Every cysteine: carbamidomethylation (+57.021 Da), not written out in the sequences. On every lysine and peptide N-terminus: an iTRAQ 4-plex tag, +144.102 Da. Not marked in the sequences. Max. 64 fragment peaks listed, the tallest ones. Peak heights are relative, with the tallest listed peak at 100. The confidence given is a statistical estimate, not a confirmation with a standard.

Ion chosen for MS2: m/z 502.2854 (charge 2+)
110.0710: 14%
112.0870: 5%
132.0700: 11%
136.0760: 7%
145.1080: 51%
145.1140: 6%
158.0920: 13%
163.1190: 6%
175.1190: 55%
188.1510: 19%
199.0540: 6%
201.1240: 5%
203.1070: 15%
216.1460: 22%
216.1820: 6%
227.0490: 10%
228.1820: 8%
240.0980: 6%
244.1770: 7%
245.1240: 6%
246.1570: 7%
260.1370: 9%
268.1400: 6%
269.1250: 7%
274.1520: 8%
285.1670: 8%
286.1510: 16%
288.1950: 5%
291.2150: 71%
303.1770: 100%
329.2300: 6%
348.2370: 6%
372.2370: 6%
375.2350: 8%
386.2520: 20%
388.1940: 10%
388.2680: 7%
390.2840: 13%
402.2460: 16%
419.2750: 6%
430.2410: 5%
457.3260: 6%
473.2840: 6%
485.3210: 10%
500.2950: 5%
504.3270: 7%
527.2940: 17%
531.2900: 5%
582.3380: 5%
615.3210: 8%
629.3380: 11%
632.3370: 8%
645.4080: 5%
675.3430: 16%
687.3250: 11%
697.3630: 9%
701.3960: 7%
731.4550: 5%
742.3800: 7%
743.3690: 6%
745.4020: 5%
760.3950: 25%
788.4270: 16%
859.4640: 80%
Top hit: VQQELSR [45%]; or VQQEISR [45%]
These differ only by I and L, which have the same mass.
Measured neutral mass: 1002.556 Da
Assignments, taking the likeliest candidate:
  175.1190 y1
  375.2350 y3
  632.3370 y5
  760.3950 y6
  244.1770 b1
  372.2370 b2
  500.2950 b3
  629.3380 b4
  158.0920 y1-NH3
  245.1240 y2-NH3
  742.3800 y6-H2O
  743.3690 y6-NH3
  216.1820 a1
  112.0870 immonium R-NH3
  145.1080 tag ion

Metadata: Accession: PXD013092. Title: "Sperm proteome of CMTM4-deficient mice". This one is from Mus musculus. Conditions of this sample: material: sperm; itraq mix: Cmtm4 knockout and wild type. Cleaved with trypsin. The mass spectrometer used for acquisition was Q Exactive.